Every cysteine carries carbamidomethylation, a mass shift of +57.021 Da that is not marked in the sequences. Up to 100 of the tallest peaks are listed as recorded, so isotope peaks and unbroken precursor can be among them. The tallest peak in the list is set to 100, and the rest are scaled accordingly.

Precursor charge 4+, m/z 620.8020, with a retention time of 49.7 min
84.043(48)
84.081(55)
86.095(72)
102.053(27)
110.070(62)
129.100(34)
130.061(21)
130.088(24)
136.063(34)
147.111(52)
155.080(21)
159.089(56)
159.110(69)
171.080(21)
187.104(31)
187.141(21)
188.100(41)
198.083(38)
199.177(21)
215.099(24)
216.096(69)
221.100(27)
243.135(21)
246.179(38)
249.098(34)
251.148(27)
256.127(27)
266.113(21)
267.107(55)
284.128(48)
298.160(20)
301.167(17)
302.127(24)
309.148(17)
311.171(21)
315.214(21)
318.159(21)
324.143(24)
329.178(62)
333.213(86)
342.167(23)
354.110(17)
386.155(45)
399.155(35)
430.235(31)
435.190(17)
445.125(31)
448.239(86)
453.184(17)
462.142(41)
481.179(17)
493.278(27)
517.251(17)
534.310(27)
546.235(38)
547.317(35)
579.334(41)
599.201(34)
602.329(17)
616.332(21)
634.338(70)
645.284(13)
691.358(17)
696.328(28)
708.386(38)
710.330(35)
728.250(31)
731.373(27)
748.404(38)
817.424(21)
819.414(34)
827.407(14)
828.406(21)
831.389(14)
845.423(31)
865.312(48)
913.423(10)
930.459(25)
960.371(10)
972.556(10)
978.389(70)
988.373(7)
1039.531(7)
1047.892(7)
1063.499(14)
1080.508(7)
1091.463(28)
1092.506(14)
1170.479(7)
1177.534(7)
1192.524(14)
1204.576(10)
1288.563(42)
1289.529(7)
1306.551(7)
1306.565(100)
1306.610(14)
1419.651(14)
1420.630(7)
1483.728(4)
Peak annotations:
147.111	y1 +K
246.179	y2 +V
333.213	y3 +S
448.239	y4 +D
547.317	y5 +V
634.338	y6 +S
748.404	y7 +N
819.414	y8 +A
216.096	b2 +NT
329.178	b3 +L
579.334	b5 +LH
708.386	b6 +E
845.423	b7 +H
1306.565	b10 +WCD
1419.651	b11 +L
710.330	b11(2+)
831.389	b13(2+) +LE
645.284	b16(3+) +ANS
129.100	y1-18
130.088	y1-17
315.214	y3-18
430.235	y4-18
616.332	y6-18
309.148	y6-17(2+)
731.373	y7-17
930.459	y9-18
198.083	b2-18
311.171	b3-18
691.358	b6-17
827.407	b7-18
828.406	b7-17
1288.563	b10-18
1289.529	b10-17
188.100	a2
817.424	a7
159.110	internal-SV-28
187.104	internal-SV
215.099	internal-VD
243.135	internal-LE
249.098	internal-HE-18
251.148	internal-LH
267.107	internal-HE
324.143	internal-HW
453.184	internal-EHW
462.142	internal-WCD
493.278	internal-LLHE
517.251	internal-LHEH
599.201	internal-HWCD
84.043	immonium E-18
84.081	immonium K-17
86.095	immonium L/I
102.053	immonium E
110.070	immonium H
159.089	immonium W
Potential peptides: {"NTLLHEHWCDLLEANSVDSVK": 0.99}
Monoisotopic mass: 2479.1802 Da
Error: -0.5 ppm
Bonds covered: 15 of 20
Residues the ladder does not order: N1-T2, L4-H5, W8-D10, L12-E13

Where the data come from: Phosphoproteomic-style LC-MS/MS runs of what is probably Klebsiella pneumoniae, with peptides enriched by hydroxy acid-modified metal oxide chromatography (HAMMOC). Runs include enriched samples, a precipitate fraction and a magA-labelled sample set, each in duplicate. The protease here was trypsin.